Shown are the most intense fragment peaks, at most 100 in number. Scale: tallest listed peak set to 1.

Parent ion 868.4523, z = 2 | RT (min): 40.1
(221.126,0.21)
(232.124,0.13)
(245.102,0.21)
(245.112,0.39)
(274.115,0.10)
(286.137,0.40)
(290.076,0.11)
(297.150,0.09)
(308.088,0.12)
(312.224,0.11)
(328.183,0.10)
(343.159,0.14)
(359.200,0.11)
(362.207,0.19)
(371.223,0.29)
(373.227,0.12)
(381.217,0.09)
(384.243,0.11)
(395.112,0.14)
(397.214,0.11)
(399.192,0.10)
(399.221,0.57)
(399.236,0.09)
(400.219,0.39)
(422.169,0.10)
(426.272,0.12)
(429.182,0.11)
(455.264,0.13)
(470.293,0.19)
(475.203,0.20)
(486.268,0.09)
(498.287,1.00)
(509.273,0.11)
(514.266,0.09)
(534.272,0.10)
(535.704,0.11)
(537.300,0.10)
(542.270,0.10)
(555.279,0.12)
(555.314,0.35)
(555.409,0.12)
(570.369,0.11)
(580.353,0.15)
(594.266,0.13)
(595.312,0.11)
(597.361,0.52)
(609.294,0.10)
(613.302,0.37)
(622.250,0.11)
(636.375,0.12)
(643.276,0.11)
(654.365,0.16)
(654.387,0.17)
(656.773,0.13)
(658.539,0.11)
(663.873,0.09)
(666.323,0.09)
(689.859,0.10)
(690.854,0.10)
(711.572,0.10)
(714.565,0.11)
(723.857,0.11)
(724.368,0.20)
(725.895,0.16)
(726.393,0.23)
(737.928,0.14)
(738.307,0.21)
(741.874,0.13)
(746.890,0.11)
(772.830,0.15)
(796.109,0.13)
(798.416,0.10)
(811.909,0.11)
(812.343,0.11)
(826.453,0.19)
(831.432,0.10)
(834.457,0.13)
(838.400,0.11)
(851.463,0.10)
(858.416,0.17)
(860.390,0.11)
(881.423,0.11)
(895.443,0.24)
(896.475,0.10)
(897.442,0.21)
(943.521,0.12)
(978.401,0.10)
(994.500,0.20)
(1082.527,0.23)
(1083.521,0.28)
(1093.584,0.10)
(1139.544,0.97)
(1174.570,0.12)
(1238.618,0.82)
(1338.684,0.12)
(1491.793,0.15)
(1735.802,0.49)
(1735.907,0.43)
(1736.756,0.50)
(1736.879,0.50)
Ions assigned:
* 245.112 = y2 +PE
* 1082.527 = y9
* 1139.544 = y10 +G
* 1238.618 = y11 +V
* 725.895 = y13^2+ +LV
* 286.137 = b3 +AVD
* 399.221 = b4 +L
* 498.287 = b5 +V
* 597.361 = b6 +V
* 654.387 = b7 +G
* 689.859 = b13^2+
* 1491.793 = b14 +L
* 381.217 = b4-H2O
* 636.375 = b7-H2O
* 470.293 = a5
* 1735.907 = parent
* 542.270 = int. YHQL
* 726.393 = y13^2+ M+1
* 1083.521 = y9 M+1
Call: AVDLVVGPQAYHQLPE, 0.90
Modified residues: none | Mass error: -2.3 ppm | Cleavages seen: 7 of 15 | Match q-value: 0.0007 | Source protein: tRNA-2-methylthio-N(6)-dimethylallyladenosine synthase (miaB, A0A0H3C5U7) | Position in protein: 105-120 | Protein's organism: Caulobacter vibrioides | Precursor neutral mass: 1734.890 Da

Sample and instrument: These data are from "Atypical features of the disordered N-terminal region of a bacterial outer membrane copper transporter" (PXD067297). Organism(s): Caulobacter vibrioides NA1000. Conditions of this sample: strain: NA1000; medium: PYE. The protein sample was treated with trypsin for digestion. Measurements were performed with timsTOF Pro as the instrument.